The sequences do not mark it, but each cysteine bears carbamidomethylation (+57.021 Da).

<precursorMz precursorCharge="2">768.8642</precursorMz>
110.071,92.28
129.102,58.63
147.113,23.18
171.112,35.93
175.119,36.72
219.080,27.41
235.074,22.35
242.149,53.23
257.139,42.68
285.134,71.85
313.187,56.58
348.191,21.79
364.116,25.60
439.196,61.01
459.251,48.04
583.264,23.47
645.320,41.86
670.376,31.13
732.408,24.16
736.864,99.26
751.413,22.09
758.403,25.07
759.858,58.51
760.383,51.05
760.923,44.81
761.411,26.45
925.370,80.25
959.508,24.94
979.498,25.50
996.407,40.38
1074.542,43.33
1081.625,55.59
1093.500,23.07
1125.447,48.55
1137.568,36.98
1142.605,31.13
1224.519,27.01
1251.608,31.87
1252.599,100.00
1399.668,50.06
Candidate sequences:
  SM[Oxidation]EVDGKEIEIDR (prob. 0.90)
Theoretical neutral mass: 1535.7137 Da | Error: +0.1 ppm | Backbone bonds with an ion: 5 of 12 | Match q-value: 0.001 | Order taken from the database: S1-M2, G6-D12
Identified fragments:
175.119  y1
959.508  y8
1074.542  y9
235.074  b2
364.116  b3
736.864  prec-CH4SO++
759.858  prec-H2O++
Likely also present: VAAAVEAPDYENCK, charge 2, m/z 768.86; its peaks: y1 147.113, b2 171.112, b3 242.149, b4 313.187, y7 925.370, y8 996.407, y9 1125.447, y10 1224.519

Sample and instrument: The digest was prepared with trypsin. How were the spectra acquired? On Orbitrap Exploris 480, using HCD.